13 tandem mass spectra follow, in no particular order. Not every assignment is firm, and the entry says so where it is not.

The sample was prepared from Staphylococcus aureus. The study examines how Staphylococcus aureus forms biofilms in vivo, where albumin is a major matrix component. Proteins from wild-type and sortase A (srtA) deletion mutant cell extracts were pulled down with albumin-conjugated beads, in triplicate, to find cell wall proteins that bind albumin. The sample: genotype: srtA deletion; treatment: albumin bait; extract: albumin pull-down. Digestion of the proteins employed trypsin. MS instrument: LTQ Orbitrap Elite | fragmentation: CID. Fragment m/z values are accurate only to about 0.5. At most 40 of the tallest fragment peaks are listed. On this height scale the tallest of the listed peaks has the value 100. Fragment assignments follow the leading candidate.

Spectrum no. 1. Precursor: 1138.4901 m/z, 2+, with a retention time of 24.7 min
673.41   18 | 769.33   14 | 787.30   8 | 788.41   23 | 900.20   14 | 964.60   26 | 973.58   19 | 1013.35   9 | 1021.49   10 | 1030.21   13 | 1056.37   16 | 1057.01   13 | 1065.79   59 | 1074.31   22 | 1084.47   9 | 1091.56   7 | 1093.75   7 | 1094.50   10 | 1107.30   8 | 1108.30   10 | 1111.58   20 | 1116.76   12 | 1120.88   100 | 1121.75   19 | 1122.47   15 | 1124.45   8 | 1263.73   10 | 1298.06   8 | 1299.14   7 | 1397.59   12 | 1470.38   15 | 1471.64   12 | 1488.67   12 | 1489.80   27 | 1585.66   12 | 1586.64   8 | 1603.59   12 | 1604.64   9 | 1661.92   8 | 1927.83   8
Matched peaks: no assignments
Call: unknown

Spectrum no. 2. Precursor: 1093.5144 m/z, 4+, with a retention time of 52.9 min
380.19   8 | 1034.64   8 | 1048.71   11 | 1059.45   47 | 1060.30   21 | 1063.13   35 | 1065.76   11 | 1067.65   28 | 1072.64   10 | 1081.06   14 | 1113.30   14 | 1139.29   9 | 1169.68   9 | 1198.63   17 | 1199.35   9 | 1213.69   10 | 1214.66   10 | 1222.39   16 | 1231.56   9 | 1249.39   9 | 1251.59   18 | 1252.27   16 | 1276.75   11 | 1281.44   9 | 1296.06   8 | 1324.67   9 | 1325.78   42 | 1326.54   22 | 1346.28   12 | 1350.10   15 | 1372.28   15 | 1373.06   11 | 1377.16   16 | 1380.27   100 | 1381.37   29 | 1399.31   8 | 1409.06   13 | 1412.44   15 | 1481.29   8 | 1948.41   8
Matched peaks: no assignments
Call: no reliable match

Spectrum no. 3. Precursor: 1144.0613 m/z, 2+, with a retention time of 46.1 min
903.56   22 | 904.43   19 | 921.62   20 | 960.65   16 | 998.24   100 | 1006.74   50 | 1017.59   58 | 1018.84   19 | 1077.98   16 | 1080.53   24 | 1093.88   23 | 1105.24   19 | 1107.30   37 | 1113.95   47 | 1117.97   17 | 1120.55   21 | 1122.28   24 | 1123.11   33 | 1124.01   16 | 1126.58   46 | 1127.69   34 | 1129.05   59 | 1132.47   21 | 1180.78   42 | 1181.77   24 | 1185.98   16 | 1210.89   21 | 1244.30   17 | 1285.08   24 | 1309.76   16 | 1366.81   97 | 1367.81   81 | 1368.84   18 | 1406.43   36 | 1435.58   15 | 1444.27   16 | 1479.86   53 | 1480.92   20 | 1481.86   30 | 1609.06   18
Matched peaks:
m/z 1366.81: y12
m/z 1367.81: y12 13C
m/z 1017.59: y9
m/z 1479.86: y13
m/z 1006.74: y17^2
m/z 1180.78: y10
m/z 1107.30: b9
m/z 1181.77: y10 13C
m/z 903.56: b7-18
m/z 1480.92: y13 13C
m/z 921.62: b7
m/z 1309.76: y11
m/z 960.65: y8
Call: C[+57.0215]DQFEKLGEYGFQNALIVR
Assignment confidence: good, 90%

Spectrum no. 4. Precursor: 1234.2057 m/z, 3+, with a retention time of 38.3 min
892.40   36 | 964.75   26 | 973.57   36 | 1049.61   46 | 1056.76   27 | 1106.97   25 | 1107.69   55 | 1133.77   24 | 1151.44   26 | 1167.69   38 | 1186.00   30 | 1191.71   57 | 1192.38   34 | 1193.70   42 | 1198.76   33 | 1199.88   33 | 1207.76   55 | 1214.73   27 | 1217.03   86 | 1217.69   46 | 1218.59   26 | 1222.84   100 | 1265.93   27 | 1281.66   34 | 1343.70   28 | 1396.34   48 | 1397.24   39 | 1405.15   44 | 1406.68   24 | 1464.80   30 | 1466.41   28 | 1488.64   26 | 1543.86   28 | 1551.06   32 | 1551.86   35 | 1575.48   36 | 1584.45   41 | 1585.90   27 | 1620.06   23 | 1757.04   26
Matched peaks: no assignments
Call: no peptide assigned

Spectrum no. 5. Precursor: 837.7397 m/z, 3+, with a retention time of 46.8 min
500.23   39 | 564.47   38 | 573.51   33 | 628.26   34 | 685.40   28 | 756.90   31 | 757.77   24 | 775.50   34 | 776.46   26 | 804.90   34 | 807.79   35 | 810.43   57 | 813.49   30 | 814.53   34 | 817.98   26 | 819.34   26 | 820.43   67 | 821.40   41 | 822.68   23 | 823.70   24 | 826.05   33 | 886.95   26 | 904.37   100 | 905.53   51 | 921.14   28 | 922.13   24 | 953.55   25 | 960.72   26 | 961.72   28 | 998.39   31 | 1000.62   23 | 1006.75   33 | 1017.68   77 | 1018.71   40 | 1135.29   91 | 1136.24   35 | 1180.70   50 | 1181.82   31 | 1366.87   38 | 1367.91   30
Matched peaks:
m/z 904.37: b7
m/z 1135.29: y19^2
m/z 1017.68: y9
m/z 905.53: b7 13C
m/z 1180.70: y10
m/z 1018.71: y9 13C
m/z 500.23: b4
m/z 1366.87: y12
m/z 804.90: y14^2
m/z 628.26: b5
m/z 1006.75: y17^2 or b17^2
m/z 573.51: b9^2
m/z 1181.82: y10 13C
m/z 1367.91: y12 13C
m/z 813.49: y7
m/z 685.40: y6
m/z 960.72: y8
m/z 1000.62: y9-17
Call: QNC[+57.0215]D[-18.0106]QFEKLGEYGFQNALIVR
Assignment confidence: fair, 65%
Also possible: QNC[+57.0215]DQFE[-18.0106]KLGEYGFQNALIVR [speculative, 15%]
The doubt is over which residue is modified.

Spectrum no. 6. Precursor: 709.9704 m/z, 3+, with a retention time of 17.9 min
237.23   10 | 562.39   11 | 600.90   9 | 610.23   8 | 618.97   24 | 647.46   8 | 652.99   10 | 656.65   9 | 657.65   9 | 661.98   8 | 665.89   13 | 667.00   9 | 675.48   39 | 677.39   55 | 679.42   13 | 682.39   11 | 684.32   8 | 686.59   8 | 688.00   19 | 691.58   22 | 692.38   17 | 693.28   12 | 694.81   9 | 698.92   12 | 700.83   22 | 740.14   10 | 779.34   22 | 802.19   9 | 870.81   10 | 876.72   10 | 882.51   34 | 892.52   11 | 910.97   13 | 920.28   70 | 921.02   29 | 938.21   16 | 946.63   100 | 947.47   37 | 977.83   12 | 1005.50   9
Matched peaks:
m/z 946.63: y15^2
m/z 920.28: b15^2
m/z 677.39: y16^3
m/z 675.48: b11^2
m/z 882.51: y14^2
m/z 618.97: b10^2
m/z 779.34: y6
m/z 910.97: b15-18^2
m/z 977.83: b16^2
m/z 562.39: b9^2
m/z 892.52: y7
m/z 237.23: b2
m/z 740.14: b12^2
m/z 1005.50: y8
Call: VHKEC[+57.0215]C[+57.0215]HGDLLEC[+71.0371]ADDR
Assignment confidence: fair, 70%

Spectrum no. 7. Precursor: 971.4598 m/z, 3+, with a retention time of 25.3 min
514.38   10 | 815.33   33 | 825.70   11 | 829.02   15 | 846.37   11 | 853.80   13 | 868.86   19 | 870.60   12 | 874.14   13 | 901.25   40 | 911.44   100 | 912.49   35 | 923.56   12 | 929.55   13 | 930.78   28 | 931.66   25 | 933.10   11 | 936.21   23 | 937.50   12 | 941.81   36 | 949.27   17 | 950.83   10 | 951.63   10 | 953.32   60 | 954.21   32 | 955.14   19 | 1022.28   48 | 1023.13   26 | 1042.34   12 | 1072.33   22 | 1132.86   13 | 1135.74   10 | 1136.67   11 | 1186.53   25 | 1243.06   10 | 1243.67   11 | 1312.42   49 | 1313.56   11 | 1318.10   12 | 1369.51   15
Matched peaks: no assignments
Call: none found

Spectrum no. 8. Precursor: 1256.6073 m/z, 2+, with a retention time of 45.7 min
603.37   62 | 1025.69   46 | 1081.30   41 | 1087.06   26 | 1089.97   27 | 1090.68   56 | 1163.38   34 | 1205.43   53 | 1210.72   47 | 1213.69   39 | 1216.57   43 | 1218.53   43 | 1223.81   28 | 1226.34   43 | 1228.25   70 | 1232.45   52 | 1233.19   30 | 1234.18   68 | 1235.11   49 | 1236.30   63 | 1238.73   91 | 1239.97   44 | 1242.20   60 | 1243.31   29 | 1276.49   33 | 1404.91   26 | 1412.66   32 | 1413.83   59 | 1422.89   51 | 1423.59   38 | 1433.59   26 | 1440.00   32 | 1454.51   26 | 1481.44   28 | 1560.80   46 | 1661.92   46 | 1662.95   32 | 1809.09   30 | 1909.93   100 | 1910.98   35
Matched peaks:
m/z 1909.93: b16
m/z 603.37: y5
m/z 1413.83: y12
m/z 1090.68: y9
m/z 1205.43: y10
m/z 1422.89: b12
m/z 1560.80: y13
m/z 1661.92: y14
m/z 1025.69: y17^2
m/z 1910.98: b16 13C
m/z 1276.49: y11
m/z 1662.95: y14 13C
m/z 1809.09: y15
m/z 1089.97: y18^2
m/z 1404.91: b12-18
Call: AFDEKLFTFHADIC[+57.0215]TLPDTE[+14.0157]K
Assignment confidence: tentative, 45%
Also possible: AFDEKLFTFHADIC[+57.0215]TLPD[+14.0157]TEK [tentative, 40%]
The doubt is over which residue is modified.

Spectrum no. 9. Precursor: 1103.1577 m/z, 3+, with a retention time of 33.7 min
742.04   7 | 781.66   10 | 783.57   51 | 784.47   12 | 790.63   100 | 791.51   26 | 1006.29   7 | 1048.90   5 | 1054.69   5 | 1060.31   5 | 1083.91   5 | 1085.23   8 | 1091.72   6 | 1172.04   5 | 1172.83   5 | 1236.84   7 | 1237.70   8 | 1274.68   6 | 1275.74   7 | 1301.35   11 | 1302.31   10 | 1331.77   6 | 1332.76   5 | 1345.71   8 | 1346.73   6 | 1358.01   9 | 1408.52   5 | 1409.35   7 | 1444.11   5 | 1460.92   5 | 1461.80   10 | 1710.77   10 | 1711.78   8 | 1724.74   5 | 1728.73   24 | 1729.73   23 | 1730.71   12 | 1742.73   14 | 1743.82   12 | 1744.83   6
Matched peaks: no assignments
Call: unknown

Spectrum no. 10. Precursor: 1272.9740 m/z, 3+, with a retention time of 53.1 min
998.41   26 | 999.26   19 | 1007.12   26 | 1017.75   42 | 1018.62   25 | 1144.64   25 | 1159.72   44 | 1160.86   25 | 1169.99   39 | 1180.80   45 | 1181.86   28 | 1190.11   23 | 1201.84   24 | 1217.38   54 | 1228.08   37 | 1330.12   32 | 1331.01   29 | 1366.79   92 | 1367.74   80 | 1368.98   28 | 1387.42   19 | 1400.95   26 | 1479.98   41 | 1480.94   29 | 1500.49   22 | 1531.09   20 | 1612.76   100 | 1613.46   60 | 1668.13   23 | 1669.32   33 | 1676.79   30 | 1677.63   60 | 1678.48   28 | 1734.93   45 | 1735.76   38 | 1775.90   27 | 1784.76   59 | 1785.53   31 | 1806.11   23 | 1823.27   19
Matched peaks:
m/z 1612.76: y27^2
m/z 1366.79: y12
m/z 1367.74: y12 13C
m/z 1217.38: b20-18^2
m/z 1180.80: y10
m/z 1159.72: b10
m/z 1017.75: y9
m/z 1479.98: y13
m/z 1169.99: b19^2
m/z 1330.12: y22^2
m/z 1676.79: y28^2
m/z 1480.94: y13 13C
m/z 1181.86: y10 13C
m/z 1007.12: y17^2
m/z 1400.95: b23^2
m/z 1160.86: b10 13C
m/z 1144.64: y19^2 or b29^3
m/z 1018.62: y9 13C
m/z 1201.84: y20^2
m/z 1668.13: y28-18^2
Call: HLVDEPQNLIKQNC[+57.0215]DQ[+0.9840]FEKLGEYGFQNALIVR
Assignment confidence: tentative, 45%
Also possible: HLVDEPQNLIKQNC[+57.0215]DQFEKLGEYGFQN[+0.9840]ALIVR [speculative, 15%]; HLVDEPQNLIKQNC[+57.0215]DQFEKLGEYGFQ[+0.9840]NALIVR [speculative, 10%]; HLVDEPQNLIKQN[+0.9840]C[+57.0215]DQFEKLGEYGFQNALIVR [speculative, 5%]
The doubt is over which residue is modified.

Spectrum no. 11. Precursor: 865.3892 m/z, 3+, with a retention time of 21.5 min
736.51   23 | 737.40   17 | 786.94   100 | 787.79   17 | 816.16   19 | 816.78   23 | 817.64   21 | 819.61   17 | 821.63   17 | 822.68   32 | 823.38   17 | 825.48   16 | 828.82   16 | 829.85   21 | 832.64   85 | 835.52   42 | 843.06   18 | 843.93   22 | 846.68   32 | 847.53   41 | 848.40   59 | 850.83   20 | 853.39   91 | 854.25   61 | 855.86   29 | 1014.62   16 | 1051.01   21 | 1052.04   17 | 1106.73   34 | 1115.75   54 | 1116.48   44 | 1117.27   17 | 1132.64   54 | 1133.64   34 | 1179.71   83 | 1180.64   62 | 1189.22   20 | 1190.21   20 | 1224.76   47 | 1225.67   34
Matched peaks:
m/z 786.94: y20^3
m/z 832.64: y21^3
m/z 1179.71: y20^2
m/z 1115.75: y19^2
m/z 1132.64: b19^2
m/z 1224.76: b21^2
m/z 1116.48: y10
m/z 822.68: y15^2
m/z 855.86: b14^2
m/z 736.51: y13^2
m/z 1051.01: y18^2
m/z 1189.22: b20^2
Call: VHKEC[+57.0215]C[+57.0215]HGDLLEC[+57.0215]AD[-18.0106]DRADLAK
Assignment confidence: speculative, 30%
Also possible: VHKEC[+57.0215]C[+57.0215]HGDLLEC[+57.0215]ADD[-18.0106]RADLAK [speculative, 30%]; VHKEC[+57.0215]C[+57.0215]HGDLLEC[+57.0215]ADDRAD[-18.0106]LAK [speculative, 30%]
The doubt is over which residue is modified.

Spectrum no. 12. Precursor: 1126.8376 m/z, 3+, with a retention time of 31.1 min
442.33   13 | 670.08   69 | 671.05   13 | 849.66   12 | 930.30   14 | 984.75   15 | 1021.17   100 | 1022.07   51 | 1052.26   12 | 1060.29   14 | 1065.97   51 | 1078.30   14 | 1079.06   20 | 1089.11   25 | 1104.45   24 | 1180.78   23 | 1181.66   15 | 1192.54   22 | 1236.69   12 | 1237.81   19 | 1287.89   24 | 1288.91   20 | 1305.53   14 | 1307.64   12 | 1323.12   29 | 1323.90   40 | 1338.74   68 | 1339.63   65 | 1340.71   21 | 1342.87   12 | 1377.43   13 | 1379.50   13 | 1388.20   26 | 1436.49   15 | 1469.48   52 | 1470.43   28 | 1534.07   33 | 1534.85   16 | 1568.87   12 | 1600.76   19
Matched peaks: no assignments
Call: none found

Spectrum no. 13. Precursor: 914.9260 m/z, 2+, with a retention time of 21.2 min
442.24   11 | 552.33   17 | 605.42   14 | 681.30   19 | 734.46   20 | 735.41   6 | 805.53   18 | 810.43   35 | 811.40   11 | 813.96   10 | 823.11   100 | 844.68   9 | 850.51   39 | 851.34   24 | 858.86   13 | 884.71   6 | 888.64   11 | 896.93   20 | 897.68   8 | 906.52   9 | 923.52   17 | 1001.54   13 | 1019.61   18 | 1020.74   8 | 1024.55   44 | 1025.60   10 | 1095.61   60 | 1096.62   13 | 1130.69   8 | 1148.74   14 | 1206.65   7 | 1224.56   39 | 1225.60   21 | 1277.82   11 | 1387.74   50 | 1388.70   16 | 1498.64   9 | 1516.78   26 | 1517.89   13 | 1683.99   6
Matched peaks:
m/z 823.11: y13^2
m/z 1095.61: y9
m/z 1387.74: y11
m/z 1024.55: y8
m/z 1224.56: y10
m/z 810.43: y6
m/z 1516.78: y12
m/z 1225.60: y10 13C
m/z 734.46: b6
m/z 681.30: y5
m/z 1019.61: b9
m/z 805.53: b7
m/z 552.33: y4
m/z 923.52: y7
m/z 1388.70: y11 13C
m/z 1148.74: b10
m/z 605.42: b5
m/z 1096.62: y9 13C
m/z 1517.89: y12 13C
m/z 1001.54: b9-18
m/z 811.40: y6 13C
m/z 1277.82: b11
m/z 888.64: b8-18
m/z 442.24: b4
m/z 813.96: y13-18^2
m/z 1025.60: y8 13C
m/z 1498.64: y12-18
m/z 1020.74: b9 13C
m/z 1130.69: b10-18
m/z 1206.65: y10-18
m/z 735.41: b6 13C
Call: LAKEYEATLEEC[+71.0371]C[+57.0215]AK
Assignment confidence: fair, 75%